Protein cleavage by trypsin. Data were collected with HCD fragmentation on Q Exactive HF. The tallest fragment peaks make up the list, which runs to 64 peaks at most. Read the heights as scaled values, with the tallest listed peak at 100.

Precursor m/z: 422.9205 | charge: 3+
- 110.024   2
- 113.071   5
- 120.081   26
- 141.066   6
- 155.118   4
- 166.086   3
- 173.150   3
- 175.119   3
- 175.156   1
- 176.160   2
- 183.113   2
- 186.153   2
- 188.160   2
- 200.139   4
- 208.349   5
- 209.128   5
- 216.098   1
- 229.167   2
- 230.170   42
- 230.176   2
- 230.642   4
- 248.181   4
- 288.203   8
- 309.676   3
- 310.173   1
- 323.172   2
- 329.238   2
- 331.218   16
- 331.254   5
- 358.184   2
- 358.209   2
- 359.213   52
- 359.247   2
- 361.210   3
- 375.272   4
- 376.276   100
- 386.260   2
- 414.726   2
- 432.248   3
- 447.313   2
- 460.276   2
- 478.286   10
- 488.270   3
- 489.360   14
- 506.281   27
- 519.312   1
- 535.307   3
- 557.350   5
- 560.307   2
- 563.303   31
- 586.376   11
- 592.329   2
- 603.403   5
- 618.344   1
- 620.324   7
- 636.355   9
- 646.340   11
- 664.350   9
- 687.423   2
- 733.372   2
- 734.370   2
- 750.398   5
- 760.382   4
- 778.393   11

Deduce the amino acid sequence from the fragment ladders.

In neutral form, the 3+ precursor at m/z 422.9205 has a mass of 1265.740 Da.

Beginning at water plus a proton (19.018), read the y ions from the C-terminus:
y1 376.276: +357.258 = K(+229.16)
y2 489.360: +113.084 = L/I
y3 603.403: +114.043 = N
Spacing between the final y ion and MH+: 663.34 = a gap, not read here

b ions read from the N-terminal end; the starting point is a proton (1.007):
b1 359.213: +358.206 = E with the terminal +229.16
b2 506.281: +147.068 = F
b3 563.303: +57.022 = G
b4 664.350: +101.047 = T
b5 778.393: +114.043 = N
Step from the final b ion to the whole peptide (MH+ - H2O): 470.34 = a gap, perhaps K(+229.16) + L/I

The sequence assigned to this spectrum is [TMT6plex]-EFGTNIK[TMT6plex], and its computed mass is 1265.739 Da. The steps do not tell L from I, so the letters chosen there are not shown by the ladders.

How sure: 99%
Assignments: 376.276 [y1]; 359.213 [b1]; 230.170 [tag ion]; 563.303 [b3]; 506.281 [b2]; 120.081 [imm F]; 331.218 [a1]; 489.360 [y2]; 778.393 [b5]; 646.340 [b4-H2O]; 586.376 [y3-NH3]; 478.286 [a2]; 664.350 [b4]; 636.355 [a4]; 750.398 [a5]; 603.403 [y3]; 760.382 [b5-H2O]; 488.270 [b2-H2O]; 535.307 [a3]; 359.247 [y1-NH3]; 687.423 [y4-NH3]; 216.098 [int(TN)]